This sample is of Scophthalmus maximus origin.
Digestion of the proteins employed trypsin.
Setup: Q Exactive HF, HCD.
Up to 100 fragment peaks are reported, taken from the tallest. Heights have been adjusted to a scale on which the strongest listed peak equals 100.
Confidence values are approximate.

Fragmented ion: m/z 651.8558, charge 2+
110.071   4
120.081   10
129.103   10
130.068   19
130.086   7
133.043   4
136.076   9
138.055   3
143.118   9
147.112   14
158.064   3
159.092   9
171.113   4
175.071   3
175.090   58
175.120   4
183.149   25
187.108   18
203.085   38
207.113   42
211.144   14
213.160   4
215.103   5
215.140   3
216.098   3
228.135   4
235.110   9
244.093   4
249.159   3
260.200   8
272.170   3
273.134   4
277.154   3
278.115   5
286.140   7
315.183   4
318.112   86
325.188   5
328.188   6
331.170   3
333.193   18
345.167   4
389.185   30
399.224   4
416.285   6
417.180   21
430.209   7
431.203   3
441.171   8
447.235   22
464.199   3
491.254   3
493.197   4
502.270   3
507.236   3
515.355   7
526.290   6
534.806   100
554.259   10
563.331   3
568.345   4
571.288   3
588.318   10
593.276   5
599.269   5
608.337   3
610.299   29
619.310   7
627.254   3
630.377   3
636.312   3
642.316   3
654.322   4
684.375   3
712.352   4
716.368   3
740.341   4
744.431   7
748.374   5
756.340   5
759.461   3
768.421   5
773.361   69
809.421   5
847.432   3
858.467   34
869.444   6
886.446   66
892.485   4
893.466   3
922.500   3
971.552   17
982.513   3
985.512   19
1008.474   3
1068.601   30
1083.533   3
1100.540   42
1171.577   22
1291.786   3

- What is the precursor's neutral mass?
  With 1.00728 as the proton mass, (m/z − 1.00728) × 2 = 1301.697 Da.

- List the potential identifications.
  SFPLNNDVGVLK
ID confidence: 0.99

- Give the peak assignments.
  F immonium at 120.081 | y1-H2O at 129.103 | y1-NH3 at 130.086 | y1 at 147.112 | a2 at 207.113 | b2 at 235.110 | y2 at 260.200 | PLN internal at 325.188 | y4 at 416.285 | y5 at 515.355 | y10-NH3^2 at 526.290 | y10^2 at 534.806 | PLNND internal at 554.259 | y11^2 at 608.337 | y6 at 630.377 | y7 at 744.431 | y8 at 858.467 | y9 at 971.552 | y10 at 1068.601
Likely co-fragmented peptide: MADVIYYNWK [z=2] - b2 at 203.085 | b3 at 318.112 | y2 at 333.193 | b4 at 417.180 | y3 at 447.235 | y4 at 610.299 | y5 at 773.361 | y6 at 886.446 | y7 at 985.512 | y8 at 1100.540 | y9 at 1171.577